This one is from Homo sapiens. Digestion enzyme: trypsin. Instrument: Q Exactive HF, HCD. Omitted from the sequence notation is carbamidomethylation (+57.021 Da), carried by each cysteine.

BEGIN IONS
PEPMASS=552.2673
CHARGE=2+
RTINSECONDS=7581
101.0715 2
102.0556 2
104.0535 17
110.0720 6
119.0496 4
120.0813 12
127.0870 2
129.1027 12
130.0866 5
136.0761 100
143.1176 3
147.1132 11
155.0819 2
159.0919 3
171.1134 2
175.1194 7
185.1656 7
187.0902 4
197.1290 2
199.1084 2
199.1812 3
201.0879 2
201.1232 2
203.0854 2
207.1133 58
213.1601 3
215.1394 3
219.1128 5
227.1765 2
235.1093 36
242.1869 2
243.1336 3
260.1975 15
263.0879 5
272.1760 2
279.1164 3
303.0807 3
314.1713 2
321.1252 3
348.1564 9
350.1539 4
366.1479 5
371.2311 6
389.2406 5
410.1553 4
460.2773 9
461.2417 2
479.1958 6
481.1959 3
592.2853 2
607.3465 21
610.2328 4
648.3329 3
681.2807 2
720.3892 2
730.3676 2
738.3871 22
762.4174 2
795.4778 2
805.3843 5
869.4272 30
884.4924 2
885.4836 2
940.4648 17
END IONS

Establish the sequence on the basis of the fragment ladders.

For the precursor at m/z 552.2673 in charge state 2+, the neutral mass is 1102.520 Da.

The y ions, taken from the C-terminus, build up from water plus a proton (19.018):
y1 147.1132: +128.0954 = K
y2 260.1975: +113.0843 = L/I
y3 389.2406: +129.0431 = E
y4 460.2773: +71.0367 = A
y5 607.3465: +147.0692 = F
y6 738.3871: +131.0406 = M
y7 869.4272: +131.0401 = M
y8 940.4648: +71.0376 = A
Step from the final y ion to the whole peptide (MH+): 163.06 = Y

Starting from a proton (1.007), the b series reads from the N-terminus:
b2 235.1093: +234.1020 = possibly A + Y, or F + S, or H + P (order not shown)
b3 366.1479: +131.0386 = M

Answer: the peptide is YAMMFAELK, with calculated mass 1102.519 Da. Note that the steps do not separate L from I.

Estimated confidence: high
Interpreted peaks: 147.1132: y1; 260.1975: y2; 389.2406: y3; 460.2773: y4; 607.3465: y5; 738.3871: y6; 869.4272: y7; 940.4648: y8; 235.1093: b2; 366.1479: b3; 129.1027: y1-18; 130.0866: y1-17; 242.1869: y2-18; 371.2311: y3-18; 207.1133: a2; 201.0879: int(AE); 203.0854: int(AM); 215.1394: int(EL-28); 219.1128: int(FA); 243.1336: int(EL); 263.0879: int(MM); 279.1164: int(MF); 314.1713: int(AEL); 348.1564: int(FAE); 350.1539: int(MFA); 410.1553: int(MMF); 461.2417: int(FAEL); 479.1958: int(MFAE); 481.1959: int(AMMF); 102.0556: Imm-E; 104.0535: Imm-M; 120.0813: Imm-F; 136.0761: Imm-Y